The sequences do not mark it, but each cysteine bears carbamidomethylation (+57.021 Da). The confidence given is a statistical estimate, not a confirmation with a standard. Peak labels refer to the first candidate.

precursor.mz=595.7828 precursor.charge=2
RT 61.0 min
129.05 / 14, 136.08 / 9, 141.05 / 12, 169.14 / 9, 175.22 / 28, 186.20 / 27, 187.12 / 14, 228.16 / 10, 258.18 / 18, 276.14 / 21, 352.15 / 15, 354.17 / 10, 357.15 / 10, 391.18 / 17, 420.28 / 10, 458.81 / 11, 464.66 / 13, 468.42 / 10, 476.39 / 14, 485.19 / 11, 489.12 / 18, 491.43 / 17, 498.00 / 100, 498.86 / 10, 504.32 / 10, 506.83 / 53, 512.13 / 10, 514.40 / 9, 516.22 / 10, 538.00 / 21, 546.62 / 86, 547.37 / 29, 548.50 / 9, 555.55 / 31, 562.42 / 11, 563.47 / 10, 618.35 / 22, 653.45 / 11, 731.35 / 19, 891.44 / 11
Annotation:
- b2, 186.20
- y5, 618.35
- y2, 276.14
- y6, 731.35
- y2-H2O, 258.18
- y3, 391.18
- y1-H2O, 129.05
- y7, 891.44
- y4, 504.32
- b2-NH3, 169.14
Possible identities:
- ANNCINLDEK (0.99)
Modified residues: only the fixed ones
Bonds covered: 7 of 9
Neutral mass: 1189.551 Da
Residues the ladder does not order: A1-N2, E9-K10

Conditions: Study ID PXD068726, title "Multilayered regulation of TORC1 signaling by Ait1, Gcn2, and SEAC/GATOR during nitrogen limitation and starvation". The specimen is from Saccharomyces cerevisiae. Peptides were produced with trypsin as the protease. The peptides were measured on Orbitrap Fusion Lumos. Fragments were measured at unit resolution, so match them within 0.5 m/z.